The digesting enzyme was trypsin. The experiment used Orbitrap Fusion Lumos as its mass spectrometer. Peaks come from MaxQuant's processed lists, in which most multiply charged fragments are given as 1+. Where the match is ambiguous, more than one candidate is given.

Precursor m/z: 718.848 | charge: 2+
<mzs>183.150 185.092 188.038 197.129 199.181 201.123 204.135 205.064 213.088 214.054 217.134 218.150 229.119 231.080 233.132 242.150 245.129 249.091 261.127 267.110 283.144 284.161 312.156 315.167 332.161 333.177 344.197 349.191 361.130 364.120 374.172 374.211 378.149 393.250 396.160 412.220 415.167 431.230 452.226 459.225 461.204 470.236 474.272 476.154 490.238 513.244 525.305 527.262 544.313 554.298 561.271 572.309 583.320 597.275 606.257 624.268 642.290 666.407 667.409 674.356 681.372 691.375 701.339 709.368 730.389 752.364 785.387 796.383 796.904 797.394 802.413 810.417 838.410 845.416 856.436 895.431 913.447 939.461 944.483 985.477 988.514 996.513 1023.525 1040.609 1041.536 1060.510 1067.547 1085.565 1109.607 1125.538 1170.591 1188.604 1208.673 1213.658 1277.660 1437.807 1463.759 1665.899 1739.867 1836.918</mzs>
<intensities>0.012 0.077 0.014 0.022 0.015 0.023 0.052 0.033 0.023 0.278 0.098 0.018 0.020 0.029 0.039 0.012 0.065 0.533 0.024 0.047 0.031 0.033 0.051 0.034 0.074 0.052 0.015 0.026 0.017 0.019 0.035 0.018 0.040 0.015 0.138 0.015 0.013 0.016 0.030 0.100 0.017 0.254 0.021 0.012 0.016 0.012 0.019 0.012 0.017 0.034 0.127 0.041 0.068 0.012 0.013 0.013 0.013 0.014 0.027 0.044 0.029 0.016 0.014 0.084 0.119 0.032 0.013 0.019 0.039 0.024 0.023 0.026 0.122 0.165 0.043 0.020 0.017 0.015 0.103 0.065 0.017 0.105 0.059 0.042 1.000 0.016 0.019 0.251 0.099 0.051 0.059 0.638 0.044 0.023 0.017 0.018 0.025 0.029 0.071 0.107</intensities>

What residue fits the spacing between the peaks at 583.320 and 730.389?
The gap equals 147.069 and corresponds to phenylalanine (F), which has a residue mass of 147.068.

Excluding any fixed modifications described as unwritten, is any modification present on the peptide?
Yes, record oxidation on M2.

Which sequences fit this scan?
1) TM[Oxidation]FPVDFIHEGK (confidence 0.99)

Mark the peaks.
b2-CH4SO+ 185.092
internal PV 197.129
y2+ 204.135
internal FP-CO 217.134
b2-H2O+ 231.080
internal FP 245.129
b2+ 249.091
internal HE 267.110
internal PVD 312.156
y3-H2O+ 315.167
b3-CH4SO+ 332.161
y3+ 333.177
internal FPV 344.197
b3-H2O+ 378.149
b3+ 396.160
y4-H2O+ 452.226
internal FPVD 459.225
y4+ 470.236
internal DFIH 513.244
internal FIHE 527.262
internal PVDFI 572.309
y5+ 583.320
internal PVDFIH 709.368
y6+ 730.389
y7+ 845.416
y8+ 944.483
y9-H2O+ 1023.525
y9+ 1041.536
y10-H2O+ 1170.591
y10+ 1188.604

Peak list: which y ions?
y2, y3, y4, y5, y6, y7, y8, y9 and y10.

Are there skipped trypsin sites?
Count: 0.

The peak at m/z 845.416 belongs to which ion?
m/z 845.416 is due to y7+, that is, the last 7 residues (DFIHEGK), charge 1+.